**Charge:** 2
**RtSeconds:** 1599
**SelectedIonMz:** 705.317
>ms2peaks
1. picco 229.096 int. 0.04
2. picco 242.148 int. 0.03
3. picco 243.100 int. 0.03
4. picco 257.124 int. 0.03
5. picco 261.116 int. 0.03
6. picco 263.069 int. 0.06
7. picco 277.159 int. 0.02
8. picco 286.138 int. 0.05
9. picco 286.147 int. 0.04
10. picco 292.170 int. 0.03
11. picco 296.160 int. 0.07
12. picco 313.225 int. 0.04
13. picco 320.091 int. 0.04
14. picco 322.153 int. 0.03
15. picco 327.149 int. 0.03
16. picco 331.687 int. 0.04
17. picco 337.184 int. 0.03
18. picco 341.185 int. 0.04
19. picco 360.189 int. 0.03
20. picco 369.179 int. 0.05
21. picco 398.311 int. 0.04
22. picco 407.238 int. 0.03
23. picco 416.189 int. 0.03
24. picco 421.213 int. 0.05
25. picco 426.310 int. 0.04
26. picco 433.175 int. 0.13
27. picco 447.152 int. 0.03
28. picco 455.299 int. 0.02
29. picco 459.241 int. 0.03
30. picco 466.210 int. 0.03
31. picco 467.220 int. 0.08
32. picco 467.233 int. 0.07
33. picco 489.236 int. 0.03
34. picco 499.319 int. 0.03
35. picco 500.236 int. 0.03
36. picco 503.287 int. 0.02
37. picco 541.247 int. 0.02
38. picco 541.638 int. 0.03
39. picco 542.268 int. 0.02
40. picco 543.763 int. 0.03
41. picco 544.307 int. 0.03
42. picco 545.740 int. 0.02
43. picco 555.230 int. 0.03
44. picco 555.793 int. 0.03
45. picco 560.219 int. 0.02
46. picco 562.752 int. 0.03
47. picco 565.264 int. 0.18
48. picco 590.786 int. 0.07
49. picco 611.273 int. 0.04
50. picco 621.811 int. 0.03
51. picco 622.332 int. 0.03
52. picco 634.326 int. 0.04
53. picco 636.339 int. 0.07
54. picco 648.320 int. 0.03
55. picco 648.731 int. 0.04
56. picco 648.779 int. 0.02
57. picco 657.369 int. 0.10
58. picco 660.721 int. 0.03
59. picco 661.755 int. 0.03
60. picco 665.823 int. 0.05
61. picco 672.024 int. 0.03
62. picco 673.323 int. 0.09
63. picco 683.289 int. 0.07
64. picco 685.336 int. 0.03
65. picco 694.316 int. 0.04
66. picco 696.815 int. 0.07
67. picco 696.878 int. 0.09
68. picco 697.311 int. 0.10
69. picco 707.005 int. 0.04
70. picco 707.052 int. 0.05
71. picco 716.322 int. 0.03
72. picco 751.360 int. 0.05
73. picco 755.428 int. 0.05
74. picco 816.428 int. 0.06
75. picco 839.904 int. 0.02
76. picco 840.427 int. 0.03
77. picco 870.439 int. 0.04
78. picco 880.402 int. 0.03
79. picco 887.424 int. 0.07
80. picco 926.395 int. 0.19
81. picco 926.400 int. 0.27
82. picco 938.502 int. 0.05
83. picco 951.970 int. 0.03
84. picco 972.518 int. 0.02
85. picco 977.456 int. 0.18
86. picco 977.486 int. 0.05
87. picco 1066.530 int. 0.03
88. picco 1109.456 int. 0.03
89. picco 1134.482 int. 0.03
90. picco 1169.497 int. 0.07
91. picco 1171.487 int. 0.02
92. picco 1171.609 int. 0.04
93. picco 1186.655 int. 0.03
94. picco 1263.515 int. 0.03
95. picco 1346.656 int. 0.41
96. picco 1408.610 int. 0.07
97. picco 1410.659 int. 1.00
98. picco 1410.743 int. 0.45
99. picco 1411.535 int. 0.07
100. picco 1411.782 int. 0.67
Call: LGDM(+15.99)PSVESMAEK
Conf.: high, 90%
Modifications: oxidation on M4; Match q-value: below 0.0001; From protein: Uroporphyrinogen decarboxylase (hemE, B8GW41); Observed mass: 1408.619 Da
Annotation: y(5) at 565.264, y(6) at 694.316, y(8) at 880.402, y(9) at 977.456, y(9)++ at 489.236, y(10)++ at 562.752, y(12)++ at 648.779, b(3) at 286.138, b(4) at 433.175, b(7) at 716.322, b(11) at 1134.482, b(12) at 1263.515, b(4)-CH4SO at 369.179, precursor-NH3++ at 696.815, precursor-NH3++ iso1 at 697.311

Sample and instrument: In terms of species, the sample is from Caulobacter vibrioides NA1000. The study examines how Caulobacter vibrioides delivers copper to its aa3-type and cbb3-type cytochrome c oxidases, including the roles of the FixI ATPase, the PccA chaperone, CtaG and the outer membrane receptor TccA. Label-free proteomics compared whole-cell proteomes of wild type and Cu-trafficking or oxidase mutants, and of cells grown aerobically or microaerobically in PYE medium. Recorded for this sample: strain: NA1000; material: whole cells. Digestion protease: trypsin. The experiment used timsTOF Pro as its mass spectrometer.